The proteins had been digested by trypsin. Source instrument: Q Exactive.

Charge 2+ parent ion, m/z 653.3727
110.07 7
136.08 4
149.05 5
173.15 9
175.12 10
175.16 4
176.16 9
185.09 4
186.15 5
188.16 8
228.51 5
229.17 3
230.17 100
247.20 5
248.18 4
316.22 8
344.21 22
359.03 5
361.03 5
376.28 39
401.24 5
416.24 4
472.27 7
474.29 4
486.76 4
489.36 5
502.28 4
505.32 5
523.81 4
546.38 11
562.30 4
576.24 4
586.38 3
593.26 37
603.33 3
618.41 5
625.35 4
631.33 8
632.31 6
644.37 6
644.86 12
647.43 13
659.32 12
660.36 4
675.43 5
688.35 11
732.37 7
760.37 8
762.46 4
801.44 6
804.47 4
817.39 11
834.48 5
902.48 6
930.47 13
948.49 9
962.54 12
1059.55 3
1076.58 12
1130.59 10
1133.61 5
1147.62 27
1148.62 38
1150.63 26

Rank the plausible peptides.
1. [TMT6plex]-NGTEEGLK[TMT6plex]	high, 99%

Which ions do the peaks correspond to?
230.17 cleaved tag
316.22 a1+
344.21 b1+
376.28 y1+
401.24 b2+
474.29 a3+
489.36 y2+
502.28 b3+
546.38 y3+
603.33 a4+
631.33 b4+
644.37 precursor-H2O++
644.86 precursor-NH3++
675.43 y4+
732.37 a5+
760.37 b5+
804.47 y5+
817.39 b6+
902.48 a7+
930.47 b7+
962.54 y7+

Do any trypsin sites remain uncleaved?
Missed cleavages: none.